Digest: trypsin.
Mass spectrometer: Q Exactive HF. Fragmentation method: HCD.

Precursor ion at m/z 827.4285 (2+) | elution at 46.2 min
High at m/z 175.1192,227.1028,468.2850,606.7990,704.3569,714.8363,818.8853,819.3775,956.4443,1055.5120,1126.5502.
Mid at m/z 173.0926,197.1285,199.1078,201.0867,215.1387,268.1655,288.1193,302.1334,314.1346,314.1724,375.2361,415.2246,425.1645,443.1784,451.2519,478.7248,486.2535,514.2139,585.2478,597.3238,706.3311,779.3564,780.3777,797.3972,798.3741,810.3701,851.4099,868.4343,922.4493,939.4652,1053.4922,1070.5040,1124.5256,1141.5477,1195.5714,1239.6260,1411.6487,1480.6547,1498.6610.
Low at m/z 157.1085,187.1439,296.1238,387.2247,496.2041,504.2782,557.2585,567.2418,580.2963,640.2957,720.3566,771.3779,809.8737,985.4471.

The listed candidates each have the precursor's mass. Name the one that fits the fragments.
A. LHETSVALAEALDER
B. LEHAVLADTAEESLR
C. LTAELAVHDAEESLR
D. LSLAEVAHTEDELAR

C

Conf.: 99%
Fragment annotation:
157.1085  y1-18
175.1192  y1
187.1439  a2
197.1285  b2-18
215.1387  b2
268.1655  b3-18
302.1334  internal TAE
314.1724  internal AEL
375.2361  y3
478.7248  y8^2
504.2782  y4
704.3569  y6
720.3566  y13^2
819.3775  y7
956.4443  y8
1055.5120  y9
1126.5502  y10
1239.6260  y11